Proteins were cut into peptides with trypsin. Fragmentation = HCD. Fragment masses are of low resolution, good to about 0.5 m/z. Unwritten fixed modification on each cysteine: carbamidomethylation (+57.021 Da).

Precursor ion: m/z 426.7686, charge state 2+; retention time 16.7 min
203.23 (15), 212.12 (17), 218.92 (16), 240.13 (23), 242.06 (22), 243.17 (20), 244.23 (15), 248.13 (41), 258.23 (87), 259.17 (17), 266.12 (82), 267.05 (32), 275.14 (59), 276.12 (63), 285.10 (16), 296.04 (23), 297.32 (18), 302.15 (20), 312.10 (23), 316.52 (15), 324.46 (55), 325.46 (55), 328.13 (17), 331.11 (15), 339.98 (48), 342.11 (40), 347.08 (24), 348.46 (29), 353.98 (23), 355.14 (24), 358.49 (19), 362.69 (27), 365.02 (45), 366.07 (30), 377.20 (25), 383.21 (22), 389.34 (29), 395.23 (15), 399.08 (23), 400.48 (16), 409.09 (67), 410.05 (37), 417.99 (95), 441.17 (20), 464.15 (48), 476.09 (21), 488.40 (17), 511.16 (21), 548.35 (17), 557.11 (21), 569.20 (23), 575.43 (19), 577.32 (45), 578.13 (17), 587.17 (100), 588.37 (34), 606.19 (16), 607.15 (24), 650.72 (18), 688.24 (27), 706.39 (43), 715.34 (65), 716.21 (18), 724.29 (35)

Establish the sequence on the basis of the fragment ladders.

The precursor ion at m/z 426.7686 carries charge 2+, so its neutral mass is 851.523 Da.

Stepping through the y ions from the C-terminus, beginning from water plus a proton (19.018):
y2 276.12: +257.10 = a gap that could be A + W, or C(+57.02) + P, or E + K/Q, or R + T
y3 389.34: +113.22 = L/I
y4 488.40: +99.06 = V
y5 587.17: +98.77 = V
y6 715.34: +128.17 = K/Q
Delta (MH+ - last y): 137.19 = H

From the N-terminus, the b series, with one proton (1.007) as its origin:
b2 266.12: +265.11 = a gap that could be H + K/Q
b3 365.02: +98.90 = V
b4 464.15: +99.13 = V
b5 577.32: +113.17 = L/I
b6 706.39: +129.07 = E
Step from the final b ion to the whole peptide (MH+ - H2O): 128.13 = K/Q

The peptide comes out as HKVVIEK, calculated mass 851.523 Da. These steps cannot tell L from I or K from Q.

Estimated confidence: very high
Fragment ions: 587.17 y5 | 417.99 precursor-H2O^2 | 266.12 b2 | 715.34 y6 | 276.12 y2 | 464.15 b4 | 365.02 b3 | 577.32 b5 | 706.39 b6 | 248.13 b2-H2O | 588.37 y5 M+1 | 389.34 y3 | 347.08 b3-H2O | 716.21 y6 M+1 | 488.40 y4 | 578.13 b5 M+1